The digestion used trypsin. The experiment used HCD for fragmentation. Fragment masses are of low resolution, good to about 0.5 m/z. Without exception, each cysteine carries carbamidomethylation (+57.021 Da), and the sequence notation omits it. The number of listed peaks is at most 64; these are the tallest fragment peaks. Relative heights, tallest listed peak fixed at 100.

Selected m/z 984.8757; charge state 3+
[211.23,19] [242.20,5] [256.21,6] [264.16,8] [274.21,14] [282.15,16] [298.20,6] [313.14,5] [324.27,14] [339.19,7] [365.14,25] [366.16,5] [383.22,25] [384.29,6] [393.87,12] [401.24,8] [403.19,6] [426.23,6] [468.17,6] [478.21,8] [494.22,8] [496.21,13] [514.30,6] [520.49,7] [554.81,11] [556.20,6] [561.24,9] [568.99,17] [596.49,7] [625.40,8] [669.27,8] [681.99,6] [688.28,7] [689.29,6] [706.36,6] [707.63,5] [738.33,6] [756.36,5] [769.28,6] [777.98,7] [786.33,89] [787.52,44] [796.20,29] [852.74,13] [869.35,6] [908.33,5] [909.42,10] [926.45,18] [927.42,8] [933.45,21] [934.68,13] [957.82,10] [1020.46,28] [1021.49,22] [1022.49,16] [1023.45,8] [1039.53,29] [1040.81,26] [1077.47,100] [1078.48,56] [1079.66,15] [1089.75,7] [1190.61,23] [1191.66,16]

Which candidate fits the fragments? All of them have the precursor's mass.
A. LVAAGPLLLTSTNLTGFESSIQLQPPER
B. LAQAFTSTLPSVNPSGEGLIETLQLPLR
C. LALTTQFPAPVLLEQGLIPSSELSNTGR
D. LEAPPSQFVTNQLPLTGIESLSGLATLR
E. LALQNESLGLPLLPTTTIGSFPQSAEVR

E, that is, LALQNESLGLPLLPTTTIGSFPQSAEVR.

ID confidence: 0.99
Identified fragments:
- 274.21: y2
- 403.19: y3
- 561.24: y5
- 786.33: y7
- 393.87: y7^2
- 933.45: y8
- 1020.46: y9
- 1077.47: y10
- 1190.61: y11
- 796.20: y15^2
- 852.74: y16^2
- 298.20: b3
- 426.23: b4
- 669.27: b6
- 756.36: b7
- 869.35: b8
- 926.45: b9
- 1039.53: b10
- 568.99: b11^2
- 256.21: y2-H2O
- 769.28: y7-NH3
- 909.42: b9-NH3 or y17^2
- 787.52: y7 13C
- 927.42: b9 13C
- 1078.48: y10 13C
- 1191.66: y11 13C